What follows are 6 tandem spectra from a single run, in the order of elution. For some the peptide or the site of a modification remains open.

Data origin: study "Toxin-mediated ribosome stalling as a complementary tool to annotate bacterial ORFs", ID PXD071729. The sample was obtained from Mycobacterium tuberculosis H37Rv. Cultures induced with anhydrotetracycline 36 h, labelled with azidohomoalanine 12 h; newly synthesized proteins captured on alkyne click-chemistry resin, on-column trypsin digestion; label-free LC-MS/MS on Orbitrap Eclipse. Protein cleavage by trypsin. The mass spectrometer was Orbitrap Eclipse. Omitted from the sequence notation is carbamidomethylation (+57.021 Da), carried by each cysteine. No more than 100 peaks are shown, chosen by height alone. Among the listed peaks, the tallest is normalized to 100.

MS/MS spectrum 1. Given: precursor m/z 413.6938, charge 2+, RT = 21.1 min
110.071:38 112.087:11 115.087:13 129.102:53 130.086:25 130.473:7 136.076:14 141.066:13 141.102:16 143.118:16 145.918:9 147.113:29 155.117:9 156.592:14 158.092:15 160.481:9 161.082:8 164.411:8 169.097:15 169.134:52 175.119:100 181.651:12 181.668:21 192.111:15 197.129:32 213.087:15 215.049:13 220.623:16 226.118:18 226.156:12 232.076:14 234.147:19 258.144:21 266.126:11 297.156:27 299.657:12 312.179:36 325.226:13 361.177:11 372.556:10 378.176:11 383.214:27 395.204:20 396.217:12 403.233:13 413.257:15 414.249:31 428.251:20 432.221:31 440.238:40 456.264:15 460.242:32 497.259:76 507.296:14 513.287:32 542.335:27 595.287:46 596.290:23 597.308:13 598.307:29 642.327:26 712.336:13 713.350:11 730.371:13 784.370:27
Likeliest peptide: DDVGGAHR
Confidence: 75%
Other possibilities: something else (25%)
Peak annotations: immonium H = 110.07, immonium R-NH3 = 112.09, y1-NH3 = 158.09, y1 = 175.12, y4++ = 220.62, internal GAH = 266.13, y2 = 312.18, y3 = 383.21, y4 = 440.24, y5 = 497.26

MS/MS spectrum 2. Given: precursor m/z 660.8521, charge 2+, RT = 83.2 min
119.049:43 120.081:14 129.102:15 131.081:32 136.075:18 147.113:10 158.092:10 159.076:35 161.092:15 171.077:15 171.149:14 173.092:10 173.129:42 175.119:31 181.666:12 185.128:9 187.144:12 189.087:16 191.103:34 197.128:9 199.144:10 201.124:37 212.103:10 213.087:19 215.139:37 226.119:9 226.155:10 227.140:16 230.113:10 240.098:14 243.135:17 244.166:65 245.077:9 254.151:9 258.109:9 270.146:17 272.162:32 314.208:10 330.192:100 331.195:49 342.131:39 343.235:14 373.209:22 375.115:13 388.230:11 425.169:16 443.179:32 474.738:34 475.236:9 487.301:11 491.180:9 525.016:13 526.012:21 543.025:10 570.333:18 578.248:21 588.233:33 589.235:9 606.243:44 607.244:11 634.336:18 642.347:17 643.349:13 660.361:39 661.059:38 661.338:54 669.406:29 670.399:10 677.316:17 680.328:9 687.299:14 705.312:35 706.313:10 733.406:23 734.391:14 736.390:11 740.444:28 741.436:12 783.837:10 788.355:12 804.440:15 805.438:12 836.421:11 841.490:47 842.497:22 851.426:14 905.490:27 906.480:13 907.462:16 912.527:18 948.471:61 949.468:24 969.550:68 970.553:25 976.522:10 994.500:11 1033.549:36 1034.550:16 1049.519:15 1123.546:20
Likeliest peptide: TSVGATAVM[+15.9949]VAAAR
Confidence: 90%
Peak annotations: y1-NH3 = 158.09, a2 = 161.09, b2-H2O = 171.08, y1 = 175.12, b2 = 189.09, b3-H2O = 270.15, y4 = 388.23, y5 = 487.30, y6-CH4SO = 570.33, y6 = 634.34, y7-CH4SO = 669.41, y7 = 733.41, y8-CH4SO = 740.44, y8 = 804.44, y8 M+1 = 805.44, y9-CH4SO = 841.49, y9-CH4SO M+1 = 842.50, y9 = 905.49, y10-CH4SO = 912.53, y11-CH4SO = 969.55, y11-CH4SO M+1 = 970.55, y10 = 976.52, y11 = 1033.55, y11 M+1 = 1034.55
Probably mixed in: VVESAGVNDLYR/2 at m/z 661.34, with b2 = 199.14, b7 = 642.35, y8 = 907.46, y9 = 994.50, y10 = 1123.55

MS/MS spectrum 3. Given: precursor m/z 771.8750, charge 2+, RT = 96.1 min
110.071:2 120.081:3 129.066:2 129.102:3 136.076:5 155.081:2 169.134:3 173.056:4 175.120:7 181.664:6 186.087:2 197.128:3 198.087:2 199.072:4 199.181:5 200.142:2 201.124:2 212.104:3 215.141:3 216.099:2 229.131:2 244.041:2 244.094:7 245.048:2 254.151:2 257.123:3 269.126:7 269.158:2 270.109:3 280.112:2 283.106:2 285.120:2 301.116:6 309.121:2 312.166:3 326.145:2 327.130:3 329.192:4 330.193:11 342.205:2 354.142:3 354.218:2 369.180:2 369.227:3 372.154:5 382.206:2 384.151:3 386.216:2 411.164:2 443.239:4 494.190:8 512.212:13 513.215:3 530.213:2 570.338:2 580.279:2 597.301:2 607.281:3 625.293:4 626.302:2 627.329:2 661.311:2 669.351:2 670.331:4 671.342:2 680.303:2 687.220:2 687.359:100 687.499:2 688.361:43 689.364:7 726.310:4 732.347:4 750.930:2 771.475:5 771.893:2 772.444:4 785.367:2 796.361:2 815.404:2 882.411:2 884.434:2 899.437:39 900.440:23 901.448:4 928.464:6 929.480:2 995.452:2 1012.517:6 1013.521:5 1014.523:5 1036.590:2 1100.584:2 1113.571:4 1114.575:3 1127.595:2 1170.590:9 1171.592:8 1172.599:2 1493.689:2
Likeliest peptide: none found
Seems to contain ions of: DGAGAGTIPDPFGGPGR/2 at m/z 771.37, with b2 = 173.06, y1 = 175.12, b3 = 244.09, b4 = 301.12, y3 = 329.19, b5 = 372.15, y4 = 386.22, y5 = 443.24, y7 = 687.36, y9 = 899.44, y10 = 1012.52, y11 = 1113.57, y12 = 1170.59

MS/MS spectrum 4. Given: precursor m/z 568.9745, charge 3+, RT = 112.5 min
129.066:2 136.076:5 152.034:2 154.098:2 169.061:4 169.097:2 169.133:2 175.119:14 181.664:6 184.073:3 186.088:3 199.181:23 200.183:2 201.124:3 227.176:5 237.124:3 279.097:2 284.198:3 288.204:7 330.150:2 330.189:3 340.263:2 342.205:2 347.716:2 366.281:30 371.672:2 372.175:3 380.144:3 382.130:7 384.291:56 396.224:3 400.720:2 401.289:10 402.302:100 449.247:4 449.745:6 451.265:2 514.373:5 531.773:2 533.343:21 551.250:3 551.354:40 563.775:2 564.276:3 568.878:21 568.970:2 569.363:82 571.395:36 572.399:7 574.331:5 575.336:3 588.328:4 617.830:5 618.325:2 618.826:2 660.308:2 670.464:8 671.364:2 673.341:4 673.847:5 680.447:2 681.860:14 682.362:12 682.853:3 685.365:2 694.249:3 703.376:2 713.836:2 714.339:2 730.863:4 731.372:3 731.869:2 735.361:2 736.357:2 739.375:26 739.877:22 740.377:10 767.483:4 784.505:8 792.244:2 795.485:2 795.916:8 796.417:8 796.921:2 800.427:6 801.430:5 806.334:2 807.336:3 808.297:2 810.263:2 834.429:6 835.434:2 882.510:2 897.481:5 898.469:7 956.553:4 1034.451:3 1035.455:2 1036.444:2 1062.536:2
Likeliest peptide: no confident match

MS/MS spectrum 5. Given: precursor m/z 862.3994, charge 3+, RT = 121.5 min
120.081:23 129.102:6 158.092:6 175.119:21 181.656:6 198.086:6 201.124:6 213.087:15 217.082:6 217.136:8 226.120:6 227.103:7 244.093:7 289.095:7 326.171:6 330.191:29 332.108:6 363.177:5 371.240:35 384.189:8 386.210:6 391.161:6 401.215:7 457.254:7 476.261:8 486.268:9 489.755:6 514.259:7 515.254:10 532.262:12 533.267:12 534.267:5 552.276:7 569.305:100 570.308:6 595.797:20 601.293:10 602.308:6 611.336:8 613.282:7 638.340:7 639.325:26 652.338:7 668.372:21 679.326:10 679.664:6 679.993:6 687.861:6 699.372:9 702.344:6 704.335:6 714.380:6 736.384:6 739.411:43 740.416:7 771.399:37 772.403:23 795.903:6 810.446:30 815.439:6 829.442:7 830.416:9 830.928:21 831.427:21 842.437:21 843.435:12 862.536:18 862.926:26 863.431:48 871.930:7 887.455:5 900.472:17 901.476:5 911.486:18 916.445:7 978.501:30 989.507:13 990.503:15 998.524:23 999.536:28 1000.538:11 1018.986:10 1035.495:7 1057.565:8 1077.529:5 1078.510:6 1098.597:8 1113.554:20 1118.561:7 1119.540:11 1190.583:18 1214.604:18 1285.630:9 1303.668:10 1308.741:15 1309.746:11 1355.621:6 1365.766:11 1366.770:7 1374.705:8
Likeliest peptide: NAFGSQVDSFEGDIEFAGLDDPVR
Confidence: 99%
Peak annotations: immonium F = 120.08, a2 = 158.09, y1 = 175.12, y3 = 371.24, y4 = 486.27, y5 = 601.29, y13++ = 702.34, b7 = 704.34, y6 = 714.38, y7 = 771.40, y7 M+1 = 772.40, y8 = 842.44, y8 M+1 = 843.44, y9 = 989.51, y9 M+1 = 990.50, y11-NH3 = 1214.60

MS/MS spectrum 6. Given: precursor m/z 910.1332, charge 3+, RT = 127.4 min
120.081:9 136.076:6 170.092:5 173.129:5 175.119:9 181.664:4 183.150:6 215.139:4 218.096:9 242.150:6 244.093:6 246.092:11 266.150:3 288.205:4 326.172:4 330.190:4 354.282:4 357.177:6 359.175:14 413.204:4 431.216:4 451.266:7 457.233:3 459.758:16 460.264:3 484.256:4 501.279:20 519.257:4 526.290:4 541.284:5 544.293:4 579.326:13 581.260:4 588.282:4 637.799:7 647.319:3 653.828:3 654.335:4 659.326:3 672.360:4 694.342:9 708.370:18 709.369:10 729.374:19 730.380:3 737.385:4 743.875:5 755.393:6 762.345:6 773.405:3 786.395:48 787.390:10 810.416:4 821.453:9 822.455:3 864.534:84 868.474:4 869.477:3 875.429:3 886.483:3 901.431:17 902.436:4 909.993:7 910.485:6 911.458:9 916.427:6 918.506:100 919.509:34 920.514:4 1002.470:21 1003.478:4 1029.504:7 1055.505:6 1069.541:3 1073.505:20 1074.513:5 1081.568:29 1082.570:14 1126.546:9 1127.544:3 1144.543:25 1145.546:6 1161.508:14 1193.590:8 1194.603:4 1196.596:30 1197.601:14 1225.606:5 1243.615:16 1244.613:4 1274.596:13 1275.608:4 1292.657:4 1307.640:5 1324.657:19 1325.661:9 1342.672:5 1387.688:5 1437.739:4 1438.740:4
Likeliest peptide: LTESLQTLGGSGFLQDYPIEQYIR
Confidence: 99%
Peak annotations: immonium F = 120.08, immonium Y = 136.08, y1 = 175.12, b2 = 215.14, y2 = 288.21, b3-H2O = 326.17, internal LQD = 357.18, b4-H2O = 413.20, b4 = 431.22, y3 = 451.27, y7++ = 459.76, b5-H2O = 526.29, y8++ = 541.28, b5 = 544.29, y4 = 579.33, y10-H2O++ = 653.83, y10-H2O++ M+1 = 654.34, b6 = 672.36, y5 = 708.37, y5 M+1 = 709.37, b7-H2O = 755.39, b7 = 773.41, y6 = 821.45, y6 M+1 = 822.46, b8-H2O = 868.47, b8-H2O M+1 = 869.48, b8 = 886.48, y7 = 918.51, y7 M+1 = 919.51, y7 M+2 = 920.51, y8 = 1081.57, y8 M+1 = 1082.57, y9 = 1196.60, y9 M+1 = 1197.60, y10-NH3 = 1307.64, y10 = 1324.66, y10 M+1 = 1325.66, y11 = 1437.74, y11 M+1 = 1438.74
Probably mixed in: NMITGAAQMDGAILVVAATDGPMPQTR/3 at m/z 910.45, with b2 = 246.09, b3 = 359.18, y4 = 501.28, b6 = 588.28, y6 = 729.37, y7 = 786.40, y9 = 1002.47, y10 = 1073.51, y11 = 1144.54, b12 = 1161.51, y12 = 1243.62, b13 = 1274.60, y13 = 1342.67